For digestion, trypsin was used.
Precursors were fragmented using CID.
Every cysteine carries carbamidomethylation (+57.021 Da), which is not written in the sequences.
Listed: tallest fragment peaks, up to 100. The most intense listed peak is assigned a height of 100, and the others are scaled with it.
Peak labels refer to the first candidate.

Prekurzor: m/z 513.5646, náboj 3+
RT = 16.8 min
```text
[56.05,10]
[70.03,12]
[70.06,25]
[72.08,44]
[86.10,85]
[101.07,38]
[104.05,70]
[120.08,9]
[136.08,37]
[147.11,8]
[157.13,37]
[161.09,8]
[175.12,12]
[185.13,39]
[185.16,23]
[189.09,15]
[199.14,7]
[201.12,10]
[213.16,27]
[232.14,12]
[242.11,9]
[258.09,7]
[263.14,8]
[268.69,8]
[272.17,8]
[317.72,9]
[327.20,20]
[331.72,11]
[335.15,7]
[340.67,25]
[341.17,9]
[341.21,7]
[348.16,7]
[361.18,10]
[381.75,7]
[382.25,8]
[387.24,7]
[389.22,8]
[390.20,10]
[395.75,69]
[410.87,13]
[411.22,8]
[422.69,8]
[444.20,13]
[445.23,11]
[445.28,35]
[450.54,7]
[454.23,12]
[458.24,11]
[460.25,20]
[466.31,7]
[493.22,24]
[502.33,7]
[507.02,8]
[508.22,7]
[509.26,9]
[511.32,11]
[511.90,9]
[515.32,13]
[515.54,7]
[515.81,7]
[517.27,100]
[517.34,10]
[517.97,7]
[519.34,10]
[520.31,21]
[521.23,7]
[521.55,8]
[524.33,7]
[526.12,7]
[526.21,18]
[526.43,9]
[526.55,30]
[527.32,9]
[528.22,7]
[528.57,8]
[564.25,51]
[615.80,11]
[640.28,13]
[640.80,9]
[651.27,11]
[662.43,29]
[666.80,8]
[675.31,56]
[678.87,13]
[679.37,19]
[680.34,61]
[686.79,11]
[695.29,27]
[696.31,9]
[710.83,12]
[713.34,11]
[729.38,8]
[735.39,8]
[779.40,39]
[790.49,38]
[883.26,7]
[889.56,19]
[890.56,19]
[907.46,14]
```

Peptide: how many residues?
14 residues in total.

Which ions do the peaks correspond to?
175.12	y1 +R
335.15	y2 +C
493.22	y4 +SA
564.25	y5 +A
695.29	y6 +M
348.16	y6++
640.28	y11++
189.09	b2 +ST
713.34	b7
666.80	y12-H2O++
242.11	b3-H2O
696.31	b7-NH3
161.09	a2
454.23	PDLQ internal
70.06	immonium P
86.10	immonium L/I
101.07	immonium Q
104.05	immonium M

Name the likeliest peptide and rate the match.
STAPDLQMMASACR - 0.99

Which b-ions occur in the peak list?
b2 and b7.

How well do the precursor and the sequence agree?
Referenced to the computed m/z of 513.5635, the error is +2.1 ppm.

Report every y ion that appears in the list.
y1, y2, y4, y5, y6 and y11.

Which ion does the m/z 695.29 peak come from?
m/z 695.29, ion y6, the last 6 residues (MASACR), charge 1+.